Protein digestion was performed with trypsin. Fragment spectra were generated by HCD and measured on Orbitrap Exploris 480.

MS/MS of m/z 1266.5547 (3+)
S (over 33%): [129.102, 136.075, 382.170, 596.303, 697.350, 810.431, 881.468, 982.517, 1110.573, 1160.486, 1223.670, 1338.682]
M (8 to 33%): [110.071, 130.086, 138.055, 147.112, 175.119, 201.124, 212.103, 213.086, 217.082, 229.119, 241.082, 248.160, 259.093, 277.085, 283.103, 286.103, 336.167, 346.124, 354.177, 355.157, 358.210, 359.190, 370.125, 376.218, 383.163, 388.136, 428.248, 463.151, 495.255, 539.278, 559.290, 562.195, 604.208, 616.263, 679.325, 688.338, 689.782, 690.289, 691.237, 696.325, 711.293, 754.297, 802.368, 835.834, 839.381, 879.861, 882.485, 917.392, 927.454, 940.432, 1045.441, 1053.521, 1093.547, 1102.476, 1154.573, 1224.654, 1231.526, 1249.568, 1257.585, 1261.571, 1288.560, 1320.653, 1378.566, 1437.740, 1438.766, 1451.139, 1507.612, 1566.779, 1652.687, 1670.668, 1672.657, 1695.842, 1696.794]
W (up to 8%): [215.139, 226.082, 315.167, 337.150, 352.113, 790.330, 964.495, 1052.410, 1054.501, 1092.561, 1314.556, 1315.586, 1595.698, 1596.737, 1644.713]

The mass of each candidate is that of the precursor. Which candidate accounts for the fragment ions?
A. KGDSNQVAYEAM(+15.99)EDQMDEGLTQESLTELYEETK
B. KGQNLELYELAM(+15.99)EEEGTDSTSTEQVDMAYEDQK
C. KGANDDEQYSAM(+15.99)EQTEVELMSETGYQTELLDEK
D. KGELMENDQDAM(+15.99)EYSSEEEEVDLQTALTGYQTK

D, KGELMENDQDAM(+15.99)EYSSEEEEVDLQTALTGYQTK. The counts of b and y ions that match are 2 for A, 2 for B, 1 for C and 30 for D.

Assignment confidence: almost certain
Peak assignments: 697.350 (y6); 982.517 (y9); 596.303 (y5); 810.431 (y7); 1338.682 (y12); 881.468 (y8); 1110.573 (y10); 129.102 (y1-H2O); 136.075 (immonium Y); 1223.670 (y11); 1160.486 (b10); 248.160 (y2); 1437.740 (y13); 376.218 (y3); 754.297 (b13 2+); 147.112 (y1); 1093.547 (y10-NH3); 1231.526 (b11); 1507.612 (b13); 1378.566 (b12); 917.392 (b8); 559.290 (b5); 539.278 (y4); 259.093 (internal EE); 1670.668 (b14); 688.338 (b6); 359.190 (y3-NH3); 428.248 (b4); 229.119 (internal EV); 388.136 (internal EEE); 358.210 (y3-H2O); 241.082 (internal EE-H2O); 616.263 (b11 2+); 130.086 (y1-NH3); 1566.779 (y14); 277.085 (internal M(+15.99)E); 201.124 (internal EV-CO); 1695.842 (y15); 690.289 (b12 2+ isotope); 802.368 (b7); 217.082 (internal SE); 370.125 (internal EEE-H2O); 689.782 (b12 2+); 835.834 (b14 2+); 346.124 (internal SEE); 463.151 (internal DAM(+15.99)E); 315.167 (b3); 1092.561 (y10-H2O); 1314.556 (b12-CH4SO); 215.139 (internal LT); 964.495 (y9-H2O)